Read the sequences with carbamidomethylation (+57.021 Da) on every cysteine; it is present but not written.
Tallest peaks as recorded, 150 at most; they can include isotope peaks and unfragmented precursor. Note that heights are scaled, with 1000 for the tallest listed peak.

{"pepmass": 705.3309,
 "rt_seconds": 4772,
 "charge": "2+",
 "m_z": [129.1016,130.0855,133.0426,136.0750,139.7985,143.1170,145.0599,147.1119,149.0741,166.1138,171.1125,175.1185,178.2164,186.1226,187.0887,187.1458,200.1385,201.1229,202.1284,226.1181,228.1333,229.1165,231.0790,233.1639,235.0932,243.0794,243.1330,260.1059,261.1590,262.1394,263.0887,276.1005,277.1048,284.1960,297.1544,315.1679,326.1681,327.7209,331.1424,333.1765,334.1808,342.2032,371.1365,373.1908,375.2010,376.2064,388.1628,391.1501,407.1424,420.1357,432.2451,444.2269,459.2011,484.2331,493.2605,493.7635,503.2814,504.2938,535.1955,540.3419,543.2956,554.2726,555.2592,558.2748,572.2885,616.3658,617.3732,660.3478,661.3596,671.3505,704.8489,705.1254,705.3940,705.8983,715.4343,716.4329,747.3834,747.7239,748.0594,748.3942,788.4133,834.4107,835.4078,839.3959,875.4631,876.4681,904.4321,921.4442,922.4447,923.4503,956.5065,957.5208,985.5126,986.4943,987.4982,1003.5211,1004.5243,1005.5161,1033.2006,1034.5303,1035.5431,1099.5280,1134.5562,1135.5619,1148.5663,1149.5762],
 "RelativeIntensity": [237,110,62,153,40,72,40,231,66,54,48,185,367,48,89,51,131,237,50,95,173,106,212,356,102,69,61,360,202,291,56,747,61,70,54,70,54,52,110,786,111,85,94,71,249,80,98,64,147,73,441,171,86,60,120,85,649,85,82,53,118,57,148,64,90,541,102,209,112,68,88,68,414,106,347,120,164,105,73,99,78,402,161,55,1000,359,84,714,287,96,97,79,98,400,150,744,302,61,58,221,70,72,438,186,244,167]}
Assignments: 147.1119: y1 +K; 262.1394: y2 +D; 333.1765: y3 +A; 432.2451: y4 +V; 503.2814: y5 +A; 616.3658: y6 +I; 715.4343: y7 +V; 875.4631: y8 +C; 1003.5211: y9 +Q; 1134.5562: y10 +M; 145.0599: b2 +SG; 276.1005: b3 +M; 407.1424: b4 +M; 535.1955: b5 +Q; 129.1016: y1-H2O; 130.0855: y1-NH3; 315.1679: y3-H2O; 985.5126: y9-H2O; 986.4943: y9-NH3; 493.2605: y9-H2O^2; 143.1170: internal AV-CO; 171.1125: internal AV; 235.0932: internal MM-CO; 260.1059: internal MQ; 263.0887: internal MM; 284.1960: internal VIA; 373.1908: internal CVI; 388.1628: internal QCV; 420.1357: internal MQC; 444.2269: internal CVIA; 133.0426: immonium C(cam); 277.1048: b3+i; 334.1808: y3+i; 493.7635: y9-H2O^2+i; 617.3732: y6+i; 716.4329: y7+i; 876.4681: y8+i; 987.4982: y9-NH3+i; 1004.5243: y9+i; 1135.5619: y10+i
Putative peptide: SGMMQCVIAVADK
How sure: very strong
Not ruled out: none
Elemental formula: C57H100N16O19S3
Precursor mass error: -2.9 ppm
Bonds covered: 11 of 12
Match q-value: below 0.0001
Measured neutral mass: 1408.647 Da

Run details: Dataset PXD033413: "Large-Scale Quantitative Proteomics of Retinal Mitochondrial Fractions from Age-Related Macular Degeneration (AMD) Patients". The material is from Homo sapiens. Conditions of this sample: material: retinal pigment epithelium, organelle-enriched fraction; clinical group: early AMD (Minnesota Grading System stage 2). Digestion: trypsin. For these measurements the instrument was Orbitrap Fusion Lumos.